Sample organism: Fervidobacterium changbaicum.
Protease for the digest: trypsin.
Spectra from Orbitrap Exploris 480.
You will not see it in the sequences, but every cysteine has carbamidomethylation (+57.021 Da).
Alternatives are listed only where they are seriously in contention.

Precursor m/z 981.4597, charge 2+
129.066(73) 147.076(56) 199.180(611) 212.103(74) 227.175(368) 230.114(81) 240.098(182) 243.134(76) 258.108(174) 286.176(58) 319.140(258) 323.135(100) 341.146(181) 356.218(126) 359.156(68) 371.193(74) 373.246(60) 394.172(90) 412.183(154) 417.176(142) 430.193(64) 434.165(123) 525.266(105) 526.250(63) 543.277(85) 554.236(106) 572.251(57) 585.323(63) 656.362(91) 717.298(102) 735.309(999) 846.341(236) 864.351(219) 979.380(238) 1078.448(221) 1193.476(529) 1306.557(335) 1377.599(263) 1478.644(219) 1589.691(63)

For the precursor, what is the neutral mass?
The neutral mass is 1960.905 Da, from (m/z − 1.00728) × 2.

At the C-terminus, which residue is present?
Tyrosine, symbol Y.

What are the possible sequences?
* LIEQTAIDVDEPGFDHY, probability 99%

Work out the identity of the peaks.
- 199.180: a2
- 212.103: internal-QT-18
- 227.175: b2
- 230.114: internal-QT
- 240.098: internal-EQ-18
- 243.134: internal-IE
- 258.108: internal-EQ
- 286.176: internal-TAI
- 319.140: y2
- 341.146: internal-EQT-18
- 356.218: b3
- 359.156: internal-EQT
- 371.193: internal-IEQ
- 417.176: internal-PGFD
- 430.193: internal-EQTA
- 434.165: y3
- 554.236: internal-PGFDH
- 585.323: b5
- 656.362: b6
- 717.298: y6-18
- 735.309: y6
- 846.341: y7-18
- 864.351: y7
- 979.380: y8
- 1078.448: y9
- 1193.476: y10
- 1306.557: y11
- 1377.599: y12
- 1478.644: y13